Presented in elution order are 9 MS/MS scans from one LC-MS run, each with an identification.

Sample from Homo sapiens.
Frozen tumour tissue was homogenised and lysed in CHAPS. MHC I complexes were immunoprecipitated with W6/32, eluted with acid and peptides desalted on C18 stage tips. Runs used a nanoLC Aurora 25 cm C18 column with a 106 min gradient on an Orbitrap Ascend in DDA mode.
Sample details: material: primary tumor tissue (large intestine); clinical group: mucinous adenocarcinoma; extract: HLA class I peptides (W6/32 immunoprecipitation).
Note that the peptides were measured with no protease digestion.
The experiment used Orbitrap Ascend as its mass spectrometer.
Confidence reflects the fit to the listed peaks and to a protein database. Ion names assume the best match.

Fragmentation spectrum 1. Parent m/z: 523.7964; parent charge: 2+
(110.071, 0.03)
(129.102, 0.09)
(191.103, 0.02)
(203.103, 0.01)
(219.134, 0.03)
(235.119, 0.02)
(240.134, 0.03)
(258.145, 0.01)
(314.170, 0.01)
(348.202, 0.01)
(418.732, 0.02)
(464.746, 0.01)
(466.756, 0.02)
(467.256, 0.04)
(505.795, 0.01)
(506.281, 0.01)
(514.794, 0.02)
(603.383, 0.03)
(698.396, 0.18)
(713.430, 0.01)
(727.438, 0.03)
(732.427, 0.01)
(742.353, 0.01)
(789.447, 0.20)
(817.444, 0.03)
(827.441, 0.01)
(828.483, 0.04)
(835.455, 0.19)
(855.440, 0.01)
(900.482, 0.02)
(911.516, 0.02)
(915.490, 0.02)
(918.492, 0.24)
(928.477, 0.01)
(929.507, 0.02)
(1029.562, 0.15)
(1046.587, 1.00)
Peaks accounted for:
240.134 b2-H2O
258.145 b2
514.794 precursor-H2O++
603.383 y5
732.427 y6
789.447 y7
900.482 y8-H2O
915.490 b8
918.492 y8
1046.587 precursor
Suggested sequence: KEGETTRLI 98%
Modifications: none | Elemental formula: C44H79N13O16 | Monoisotopic mass: 1045.5768 Da | Explained intensity: 60% | Cleavages seen: 5 of 8 | Species: Homo sapiens

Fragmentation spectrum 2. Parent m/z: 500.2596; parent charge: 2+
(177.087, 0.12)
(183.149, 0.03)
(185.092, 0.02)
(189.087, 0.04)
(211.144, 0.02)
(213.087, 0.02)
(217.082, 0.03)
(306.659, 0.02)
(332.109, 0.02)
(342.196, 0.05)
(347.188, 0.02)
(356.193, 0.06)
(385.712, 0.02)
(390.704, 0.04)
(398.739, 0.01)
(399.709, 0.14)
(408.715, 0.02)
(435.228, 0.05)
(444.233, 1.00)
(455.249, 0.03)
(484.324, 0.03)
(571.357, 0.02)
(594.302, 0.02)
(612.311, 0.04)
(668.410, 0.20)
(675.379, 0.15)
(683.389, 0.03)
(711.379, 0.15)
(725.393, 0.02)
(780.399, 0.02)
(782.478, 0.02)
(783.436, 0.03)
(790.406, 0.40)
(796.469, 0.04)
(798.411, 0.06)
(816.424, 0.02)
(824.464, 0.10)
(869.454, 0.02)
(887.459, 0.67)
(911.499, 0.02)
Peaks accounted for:
189.087 a2
217.082 b2
332.109 b3
484.324 y4
571.357 y5
668.410 y6
783.436 y7
Suggested sequence: SEDPSPRVI 90%
Modifications: none | Elemental formula: C42H70N12O16 | Monoisotopic mass: 998.5033 Da | Explained intensity: 10% | Cleavages seen: 4 of 8 | Species: Homo sapiens
Likely interfering peptide: IPDGRVSVSA, 2+, precursor 500.78. Ions: y2 177.087, b2 211.144, y7 675.379, b7 725.393, y8 790.406, b8 824.464, y9 887.459, b9 911.499

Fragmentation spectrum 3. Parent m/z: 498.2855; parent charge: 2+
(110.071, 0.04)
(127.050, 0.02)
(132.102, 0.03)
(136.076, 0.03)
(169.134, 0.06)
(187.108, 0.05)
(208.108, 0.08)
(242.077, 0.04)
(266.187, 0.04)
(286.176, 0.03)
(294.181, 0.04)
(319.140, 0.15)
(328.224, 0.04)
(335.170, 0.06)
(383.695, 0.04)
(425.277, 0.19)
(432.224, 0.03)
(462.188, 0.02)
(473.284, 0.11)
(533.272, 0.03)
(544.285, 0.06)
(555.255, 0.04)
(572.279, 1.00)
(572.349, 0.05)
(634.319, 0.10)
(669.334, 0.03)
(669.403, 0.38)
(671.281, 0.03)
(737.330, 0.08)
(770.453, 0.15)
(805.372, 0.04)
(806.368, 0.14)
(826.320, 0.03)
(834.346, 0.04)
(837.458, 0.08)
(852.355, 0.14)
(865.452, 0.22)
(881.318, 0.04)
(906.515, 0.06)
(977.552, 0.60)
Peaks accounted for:
208.108 b2-H2O
473.284 y4
572.349 y5
669.403 y6
770.453 y7
906.515 b8
Suggested sequence: QPTPVNIRA 99%
Modifications: none | Elemental formula: C43H74N14O13 | Monoisotopic mass: 994.5560 Da | Explained intensity: 19% | Cleavages seen: 5 of 8 | Species: Homo sapiens
Likely interfering peptide: GSDCTTIHY, 2+, precursor 498.71. Ions: y2 319.140, y3 432.224, y4 533.272, y5 634.319, y6 737.330, y7 852.355

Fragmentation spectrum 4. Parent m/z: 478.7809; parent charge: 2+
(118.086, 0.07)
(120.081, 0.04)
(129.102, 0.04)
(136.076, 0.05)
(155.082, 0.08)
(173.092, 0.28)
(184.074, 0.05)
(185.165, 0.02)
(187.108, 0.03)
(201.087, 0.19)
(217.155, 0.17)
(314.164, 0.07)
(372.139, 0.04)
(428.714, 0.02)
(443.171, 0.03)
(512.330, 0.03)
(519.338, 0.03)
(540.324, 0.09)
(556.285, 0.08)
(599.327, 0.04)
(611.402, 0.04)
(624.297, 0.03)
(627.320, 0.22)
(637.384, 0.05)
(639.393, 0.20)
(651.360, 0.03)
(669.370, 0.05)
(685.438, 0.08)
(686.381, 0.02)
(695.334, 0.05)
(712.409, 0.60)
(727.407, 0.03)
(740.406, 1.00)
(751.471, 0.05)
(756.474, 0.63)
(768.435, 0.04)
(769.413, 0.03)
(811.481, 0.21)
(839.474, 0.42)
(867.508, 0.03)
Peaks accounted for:
118.086 y1
173.092 a2
201.087 b2
217.155 y2
314.164 b6++
556.285 b5
599.327 a6
627.320 b6
685.438 y6
712.409 a7
740.406 b7
756.474 y7
811.481 a8
839.474 b8
867.508 y8-H2O
Suggested sequence: AEAQRALVV 99%
Modifications: none | Elemental formula: C41H73N13O13 | Monoisotopic mass: 955.5451 Da | Explained intensity: 78% | Cleavages seen: 6 of 8 | Species: Homo sapiens

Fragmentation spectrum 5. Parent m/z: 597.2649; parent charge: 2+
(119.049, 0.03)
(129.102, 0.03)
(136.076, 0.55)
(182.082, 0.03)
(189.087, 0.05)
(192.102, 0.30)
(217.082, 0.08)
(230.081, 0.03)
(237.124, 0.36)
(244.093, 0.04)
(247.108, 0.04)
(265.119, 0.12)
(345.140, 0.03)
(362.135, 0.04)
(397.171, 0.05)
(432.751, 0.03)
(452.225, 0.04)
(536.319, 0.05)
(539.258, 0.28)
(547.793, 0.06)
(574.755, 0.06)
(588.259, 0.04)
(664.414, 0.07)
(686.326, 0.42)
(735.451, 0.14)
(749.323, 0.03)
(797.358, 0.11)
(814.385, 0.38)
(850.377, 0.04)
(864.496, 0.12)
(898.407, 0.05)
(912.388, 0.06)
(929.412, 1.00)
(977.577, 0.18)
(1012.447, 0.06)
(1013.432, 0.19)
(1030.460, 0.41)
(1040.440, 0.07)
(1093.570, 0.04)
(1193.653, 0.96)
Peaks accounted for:
136.076 Y immonium
182.082 y1
237.124 a2
244.093 internal DQ
247.108 b2-H2O
265.119 b2
345.140 internal TDQ
362.135 b3-H2O
452.225 y3
539.258 y4
588.259 precursor-H2O++
686.326 y5
797.358 y6-NH3
814.385 y6
898.407 b7
912.388 y7-NH3
929.412 y7
1012.447 b8
1013.432 y8-NH3
1030.460 y8
Suggested sequence: YTDQFSRNY 99%
Modifications: none | Elemental formula: C53H72N14O18 | Monoisotopic mass: 1192.5149 Da | Explained intensity: 64% | Cleavages seen: 8 of 8 | Species: Homo sapiens
Likely interfering peptide: SEIEAKVRYV, 2+, precursor 597.33. Ions: b2 217.082, y4 536.319, y5 664.414, y6 735.451, y7 864.496, y8 977.577

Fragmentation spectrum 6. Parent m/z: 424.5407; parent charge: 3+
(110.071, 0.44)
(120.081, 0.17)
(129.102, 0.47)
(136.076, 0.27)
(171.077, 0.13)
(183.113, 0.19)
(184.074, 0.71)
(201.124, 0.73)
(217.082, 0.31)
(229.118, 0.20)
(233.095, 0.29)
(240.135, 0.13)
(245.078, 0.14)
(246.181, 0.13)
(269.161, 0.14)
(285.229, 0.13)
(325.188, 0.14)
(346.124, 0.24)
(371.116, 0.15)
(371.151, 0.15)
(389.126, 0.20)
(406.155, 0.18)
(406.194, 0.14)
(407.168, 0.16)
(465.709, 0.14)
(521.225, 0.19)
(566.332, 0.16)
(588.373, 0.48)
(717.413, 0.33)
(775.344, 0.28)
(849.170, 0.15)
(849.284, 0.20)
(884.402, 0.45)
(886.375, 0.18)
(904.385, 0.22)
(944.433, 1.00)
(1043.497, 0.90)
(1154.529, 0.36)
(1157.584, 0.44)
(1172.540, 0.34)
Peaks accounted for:
110.071 H immonium
201.124 a2
229.118 b2
269.161 y2
406.194 y7-H2O++
944.433 y8
1043.497 y9
1154.529 y10-H2O
1172.540 y10
Suggested sequence: VEVDESRGMHI 90%
Modifications: none | Elemental formula: C52H86N16O19S | Monoisotopic mass: 1270.5976 Da | Explained intensity: 36% | Cleavages seen: 4 of 10 | Species: Homo sapiens

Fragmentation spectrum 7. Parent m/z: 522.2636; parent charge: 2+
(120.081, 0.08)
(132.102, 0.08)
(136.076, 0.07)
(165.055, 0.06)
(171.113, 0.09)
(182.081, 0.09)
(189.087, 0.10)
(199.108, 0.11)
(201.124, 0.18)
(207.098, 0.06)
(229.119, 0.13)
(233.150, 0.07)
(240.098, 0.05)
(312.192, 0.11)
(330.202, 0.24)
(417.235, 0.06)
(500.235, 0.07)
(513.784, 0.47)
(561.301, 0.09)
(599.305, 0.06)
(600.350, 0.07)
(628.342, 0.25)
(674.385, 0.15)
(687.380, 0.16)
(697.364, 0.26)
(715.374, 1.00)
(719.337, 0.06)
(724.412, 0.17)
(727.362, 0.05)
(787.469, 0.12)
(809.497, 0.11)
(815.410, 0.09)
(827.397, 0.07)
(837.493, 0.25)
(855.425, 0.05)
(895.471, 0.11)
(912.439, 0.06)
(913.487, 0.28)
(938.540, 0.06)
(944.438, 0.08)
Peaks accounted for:
132.102 y1
201.124 a2
229.119 b2
815.410 y7
Suggested sequence: VEVMHTTNI 90%
Modifications: none | Elemental formula: C44H74N12O15S | Monoisotopic mass: 1042.5117 Da | Explained intensity: 8% | Cleavages seen: 2 of 8 | Species: Homo sapiens
Likely interfering peptide: REQTLSPTI, 2+, precursor 522.79. Ions: y2 233.150, y3 330.202, y4 417.235, b5 628.342, b6 715.374

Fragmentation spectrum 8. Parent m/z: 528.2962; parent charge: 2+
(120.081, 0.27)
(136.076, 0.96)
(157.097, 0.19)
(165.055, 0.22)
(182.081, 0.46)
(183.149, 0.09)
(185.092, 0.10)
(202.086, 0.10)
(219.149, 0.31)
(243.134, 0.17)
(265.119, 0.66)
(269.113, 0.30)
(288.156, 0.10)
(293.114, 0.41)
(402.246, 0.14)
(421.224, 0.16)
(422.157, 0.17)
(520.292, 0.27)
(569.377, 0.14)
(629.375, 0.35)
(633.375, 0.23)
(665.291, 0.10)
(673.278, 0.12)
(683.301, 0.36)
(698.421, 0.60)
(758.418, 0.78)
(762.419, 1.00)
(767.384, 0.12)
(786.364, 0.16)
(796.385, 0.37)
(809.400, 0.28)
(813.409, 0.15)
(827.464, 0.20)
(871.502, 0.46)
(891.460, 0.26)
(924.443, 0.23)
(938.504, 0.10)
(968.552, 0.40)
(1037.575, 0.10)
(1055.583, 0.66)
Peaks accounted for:
157.097 a2
185.092 b2
402.246 y3
629.375 y5
758.418 y6
871.502 y7
938.504 b8
968.552 y8
1055.583 precursor
Suggested sequence: SPIENIQRV 99%
Modifications: none | Elemental formula: C45H78N14O15 | Monoisotopic mass: 1054.5771 Da | Explained intensity: 26% | Cleavages seen: 6 of 8 | Species: Homo sapiens

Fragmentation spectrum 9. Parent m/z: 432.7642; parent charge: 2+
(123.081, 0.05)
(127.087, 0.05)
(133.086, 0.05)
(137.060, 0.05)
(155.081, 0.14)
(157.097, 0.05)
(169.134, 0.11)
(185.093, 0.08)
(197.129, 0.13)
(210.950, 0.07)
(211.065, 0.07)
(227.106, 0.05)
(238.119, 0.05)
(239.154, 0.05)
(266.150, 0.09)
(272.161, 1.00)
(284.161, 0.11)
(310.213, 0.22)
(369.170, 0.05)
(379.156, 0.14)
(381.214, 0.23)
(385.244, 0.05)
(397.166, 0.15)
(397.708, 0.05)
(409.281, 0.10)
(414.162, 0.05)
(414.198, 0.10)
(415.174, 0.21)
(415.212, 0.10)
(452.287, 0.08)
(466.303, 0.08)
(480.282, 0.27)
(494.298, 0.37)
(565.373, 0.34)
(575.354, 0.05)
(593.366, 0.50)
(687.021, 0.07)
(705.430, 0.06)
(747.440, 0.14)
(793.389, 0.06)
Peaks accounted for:
127.087 internal PG-CO
155.081 internal PG
157.097 y2-H2O
169.134 a2
185.093 internal PS
197.129 b2
266.150 b3-H2O
272.161 y3
284.161 b3
310.213 internal PVL
381.214 b4
385.244 y4
452.287 a5
480.282 b5
494.298 internal PSPVL
565.373 a6
575.354 b6-H2O
593.366 b6
747.440 b8
Suggested sequence: VPSPVLPGV 98%
Modifications: none | Elemental formula: C41H69N9O11 | Monoisotopic mass: 863.5117 Da | Explained intensity: 71% | Cleavages seen: 6 of 8 | Species: Homo sapiens